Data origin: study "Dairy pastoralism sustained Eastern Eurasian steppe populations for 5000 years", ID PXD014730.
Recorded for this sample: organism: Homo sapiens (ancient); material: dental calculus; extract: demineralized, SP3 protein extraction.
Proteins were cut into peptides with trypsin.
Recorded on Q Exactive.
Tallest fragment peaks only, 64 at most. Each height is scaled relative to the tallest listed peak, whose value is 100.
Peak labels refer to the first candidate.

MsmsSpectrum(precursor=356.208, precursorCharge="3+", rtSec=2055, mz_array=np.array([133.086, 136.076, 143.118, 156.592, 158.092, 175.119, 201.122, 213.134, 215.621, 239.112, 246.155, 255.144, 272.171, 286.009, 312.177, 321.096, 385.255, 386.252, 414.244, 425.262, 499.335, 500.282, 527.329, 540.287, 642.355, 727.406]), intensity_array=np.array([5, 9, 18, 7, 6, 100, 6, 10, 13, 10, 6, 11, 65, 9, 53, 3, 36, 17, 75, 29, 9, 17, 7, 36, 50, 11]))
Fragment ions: y2^2 156.592, y1-NH3 158.092, y1 175.119, int LS 201.122, y3^2 213.134, y2 312.177, a4 386.252, b4 414.244, y3 425.262, a5 499.335, b5 527.329, y4 540.287, b6 642.355
Hits:
* RLSGLDLHR [0.99]
Modified residues: none; Calculated mass: 1065.6043 Da; Explained intensity: 65%; Cleavages seen: 5 of 8; Precursor neutral mass: 1065.602 Da; Residues the ladder does not order: R1-G4